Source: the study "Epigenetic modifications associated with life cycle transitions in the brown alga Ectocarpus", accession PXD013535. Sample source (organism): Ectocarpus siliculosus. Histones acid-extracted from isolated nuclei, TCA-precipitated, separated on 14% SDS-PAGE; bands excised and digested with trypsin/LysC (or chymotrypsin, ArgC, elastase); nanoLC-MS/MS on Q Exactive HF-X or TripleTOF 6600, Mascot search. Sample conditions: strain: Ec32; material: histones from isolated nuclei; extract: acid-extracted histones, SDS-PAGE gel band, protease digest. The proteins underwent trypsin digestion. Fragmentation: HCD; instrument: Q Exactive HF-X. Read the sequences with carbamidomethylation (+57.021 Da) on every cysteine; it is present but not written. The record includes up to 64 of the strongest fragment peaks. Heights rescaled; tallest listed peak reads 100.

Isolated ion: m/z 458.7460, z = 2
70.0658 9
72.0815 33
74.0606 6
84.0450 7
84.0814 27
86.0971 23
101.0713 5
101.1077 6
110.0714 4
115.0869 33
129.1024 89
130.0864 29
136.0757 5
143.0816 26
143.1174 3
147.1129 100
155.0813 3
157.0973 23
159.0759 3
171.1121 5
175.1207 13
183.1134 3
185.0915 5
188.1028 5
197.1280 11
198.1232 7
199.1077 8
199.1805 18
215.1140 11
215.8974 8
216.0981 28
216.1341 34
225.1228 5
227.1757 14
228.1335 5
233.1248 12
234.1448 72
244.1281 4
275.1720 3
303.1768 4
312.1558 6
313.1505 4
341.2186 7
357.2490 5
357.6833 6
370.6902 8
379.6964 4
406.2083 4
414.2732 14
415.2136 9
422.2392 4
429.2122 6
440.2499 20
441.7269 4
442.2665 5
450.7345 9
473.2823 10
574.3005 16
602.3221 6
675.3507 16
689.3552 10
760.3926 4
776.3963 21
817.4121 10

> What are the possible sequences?
VGASEGLQR - confident

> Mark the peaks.
  72.0815 Imm-V
  84.0450 Imm-E-H2O
  86.0971 Imm-L/I
  101.0713 Imm-Q
  129.1024 a2
  157.0973 b2
  175.1207 y1
  216.0981 GAS internal
  228.1335 b3
  303.1768 y2
  473.2823 y4
  602.3221 y5
  689.3552 y6
  760.3926 y7
  817.4121 y8

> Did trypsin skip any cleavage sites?
None present.